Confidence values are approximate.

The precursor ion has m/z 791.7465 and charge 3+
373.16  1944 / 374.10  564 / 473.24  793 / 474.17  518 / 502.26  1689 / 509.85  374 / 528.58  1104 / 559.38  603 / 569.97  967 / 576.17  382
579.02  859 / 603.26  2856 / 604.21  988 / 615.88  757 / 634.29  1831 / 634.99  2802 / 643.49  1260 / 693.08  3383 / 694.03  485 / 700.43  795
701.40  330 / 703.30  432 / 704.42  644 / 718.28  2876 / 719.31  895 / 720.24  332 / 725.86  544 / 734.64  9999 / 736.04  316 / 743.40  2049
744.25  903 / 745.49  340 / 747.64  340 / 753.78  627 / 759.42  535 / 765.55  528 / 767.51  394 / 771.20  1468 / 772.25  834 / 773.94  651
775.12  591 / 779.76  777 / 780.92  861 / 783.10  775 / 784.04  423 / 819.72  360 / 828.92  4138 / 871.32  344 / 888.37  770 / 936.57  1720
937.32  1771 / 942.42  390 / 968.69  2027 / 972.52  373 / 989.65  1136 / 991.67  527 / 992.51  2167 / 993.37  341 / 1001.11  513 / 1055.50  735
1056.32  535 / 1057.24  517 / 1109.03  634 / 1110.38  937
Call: [+229.1629]-WAESPAALTEVTVADTEPTR
How sure: secure
Alternatives: none
Theoretical neutral mass: 2372.2063 Da; Precursor error: +4.8 ppm; Matched intensity: 52%; Cleavages seen: 11 of 19; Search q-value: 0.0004; Protein match: Piezo-type mechanosensitive ion channel component 1 (PIEZO1, Q92508); Residues: 541-560; Species: Homo sapiens; Precursor neutral mass: 2372.218 Da
Explained peaks: y3 (373.16); y3+i (374.10); y4 (502.26); b9²⁺ (579.02); y5 (603.26); y5+i (604.21); b10-H2O²⁺ (634.29); b10²⁺ (643.49); b11²⁺ (693.08); b4 (703.30); y6 (718.28); y6+i (719.31); b12-H2O²⁺ (734.64); b14²⁺ (828.92); y8 (888.37); b16²⁺ (936.57); b7 (942.42); b17²⁺ (1001.11); b8 (1055.50); b8+i (1056.32)

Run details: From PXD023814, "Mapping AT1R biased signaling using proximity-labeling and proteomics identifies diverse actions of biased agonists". The sample comes from Homo sapiens. Experimental condition: material: cells (streptavidin-enriched proximity-labeled proteins); genotype: doxycycline-inducible AT1R-APEX overexpression; extract: biotin-streptavidin enrichment; method: TMT multiplexed labeling, Orbitrap. Peptides were produced with trypsin as the protease. The technique used to fragment the peptides was CID. Fragments were measured at unit resolution, so match them within 0.5 m/z.